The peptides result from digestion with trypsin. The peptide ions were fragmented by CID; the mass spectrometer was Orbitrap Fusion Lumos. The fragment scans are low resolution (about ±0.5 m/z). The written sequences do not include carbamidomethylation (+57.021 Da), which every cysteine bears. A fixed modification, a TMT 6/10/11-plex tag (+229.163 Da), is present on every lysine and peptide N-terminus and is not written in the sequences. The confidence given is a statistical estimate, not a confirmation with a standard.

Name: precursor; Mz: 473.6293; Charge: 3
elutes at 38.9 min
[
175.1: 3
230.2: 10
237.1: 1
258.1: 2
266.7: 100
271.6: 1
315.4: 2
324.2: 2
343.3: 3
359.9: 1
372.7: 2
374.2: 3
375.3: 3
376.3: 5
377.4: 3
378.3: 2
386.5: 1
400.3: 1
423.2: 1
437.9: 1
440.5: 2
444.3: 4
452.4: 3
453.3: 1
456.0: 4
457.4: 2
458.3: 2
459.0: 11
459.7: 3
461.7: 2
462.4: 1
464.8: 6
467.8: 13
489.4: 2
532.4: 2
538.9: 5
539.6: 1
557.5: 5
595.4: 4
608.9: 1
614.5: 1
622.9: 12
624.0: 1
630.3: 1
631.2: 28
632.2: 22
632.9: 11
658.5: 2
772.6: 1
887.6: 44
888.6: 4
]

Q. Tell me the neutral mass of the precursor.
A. Subtract 1.00728 from the m/z and multiply the result by 3: 1417.866 Da.

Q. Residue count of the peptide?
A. It has 9 residues.

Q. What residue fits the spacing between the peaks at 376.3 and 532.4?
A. For a gap of 156.1, the match is arginine (R), with residue mass 156.1.

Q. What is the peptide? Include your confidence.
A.
1) IATIGSDRK [fairly high]

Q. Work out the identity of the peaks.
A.
y2^2: 266.7
b7: 887.6
precursor-H2O^3: 467.8
y1: 376.3
y8^2: 538.9
b7 isotope: 888.6
y2: 532.4

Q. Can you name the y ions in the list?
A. y1, y2 and y8.